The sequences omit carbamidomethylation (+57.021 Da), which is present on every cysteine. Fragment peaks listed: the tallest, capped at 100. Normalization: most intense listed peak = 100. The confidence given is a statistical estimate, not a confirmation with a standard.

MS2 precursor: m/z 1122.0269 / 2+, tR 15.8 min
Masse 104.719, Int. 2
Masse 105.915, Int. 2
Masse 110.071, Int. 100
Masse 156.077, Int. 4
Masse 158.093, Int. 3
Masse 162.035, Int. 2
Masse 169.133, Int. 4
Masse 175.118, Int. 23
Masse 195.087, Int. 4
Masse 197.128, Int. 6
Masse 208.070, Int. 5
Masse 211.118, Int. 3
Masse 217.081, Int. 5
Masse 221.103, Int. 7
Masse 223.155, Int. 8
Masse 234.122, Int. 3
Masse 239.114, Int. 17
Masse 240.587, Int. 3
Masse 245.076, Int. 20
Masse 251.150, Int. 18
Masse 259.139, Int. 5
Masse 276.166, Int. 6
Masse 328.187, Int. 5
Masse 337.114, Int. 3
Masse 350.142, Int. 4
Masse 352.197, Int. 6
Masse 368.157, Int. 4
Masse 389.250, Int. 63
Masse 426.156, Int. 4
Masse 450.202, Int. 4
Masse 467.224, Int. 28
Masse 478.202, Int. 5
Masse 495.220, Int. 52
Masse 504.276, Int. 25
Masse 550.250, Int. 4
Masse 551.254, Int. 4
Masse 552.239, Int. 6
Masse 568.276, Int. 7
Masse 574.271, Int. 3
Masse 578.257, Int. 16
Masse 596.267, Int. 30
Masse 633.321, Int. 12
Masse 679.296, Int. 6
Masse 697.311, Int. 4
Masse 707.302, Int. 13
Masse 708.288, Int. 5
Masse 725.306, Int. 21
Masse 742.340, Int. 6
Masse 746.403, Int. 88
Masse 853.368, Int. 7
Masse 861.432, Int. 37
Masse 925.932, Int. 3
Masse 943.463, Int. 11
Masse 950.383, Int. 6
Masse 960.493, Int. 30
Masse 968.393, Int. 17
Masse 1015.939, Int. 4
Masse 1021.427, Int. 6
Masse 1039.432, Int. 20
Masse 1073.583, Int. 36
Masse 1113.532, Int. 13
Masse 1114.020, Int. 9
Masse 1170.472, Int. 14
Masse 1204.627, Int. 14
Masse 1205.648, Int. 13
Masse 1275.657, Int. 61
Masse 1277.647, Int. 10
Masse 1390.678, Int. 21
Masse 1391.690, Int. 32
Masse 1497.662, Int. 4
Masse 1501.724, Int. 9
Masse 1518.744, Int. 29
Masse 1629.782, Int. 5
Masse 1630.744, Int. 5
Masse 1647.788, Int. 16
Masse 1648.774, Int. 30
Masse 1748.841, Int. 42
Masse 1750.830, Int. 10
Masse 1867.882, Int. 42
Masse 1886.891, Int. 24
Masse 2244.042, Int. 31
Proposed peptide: DELHTEQDAMLVDIEDLTR
ID confidence: confident
Calculated mass: 2242.0423 Da
Share of listed intensity explained: 80%
Neutral mass: 2242.039 Da
Residues whose order the peaks leave open: D1-E2, L3-H4
Peak assignments:
110.071  imm. H
158.093  y_1-NH3
175.118  y_1
211.118  int(HT-CO)
217.081  a_2
221.103  int(HT-H2O)
223.155  int(LH-CO)
239.114  int(HT)
245.076  b_2
251.150  int(LH)
259.139  y_2-NH3
276.166  y_2
328.187  int(LVD)
352.197  int(LHT)
368.157  int(HTE)
389.250  y_3
467.224  a_4
495.220  b_4
504.276  y_4
578.257  b_5-H2O
596.267  b_5
633.321  y_5
697.311  a_6
707.302  b_6-H2O
725.306  b_6
746.403  y_6
853.368  b_7
861.432  y_7
950.383  b_8-H2O
960.493  y_8
968.393  b_8
1021.427  b_9-H2O
1039.432  b_9
1073.583  y_9
1170.472  b_10
1204.627  y_10
1275.657  y_11
1390.678  y_12
1391.690  y_12 isotope
1497.662  b_13
1501.724  y_13-NH3
1518.744  y_13
1629.782  y_14-H2O
1630.744  y_14-NH3
1647.788  y_14
1748.841  y_15
1867.882  y_16-H2O

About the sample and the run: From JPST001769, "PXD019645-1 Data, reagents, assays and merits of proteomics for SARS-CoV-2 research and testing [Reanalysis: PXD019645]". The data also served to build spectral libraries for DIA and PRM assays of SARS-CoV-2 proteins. Enzyme used for proteolysis: trypsin. What were the spectra measured on? Orbitrap Fusion Lumos.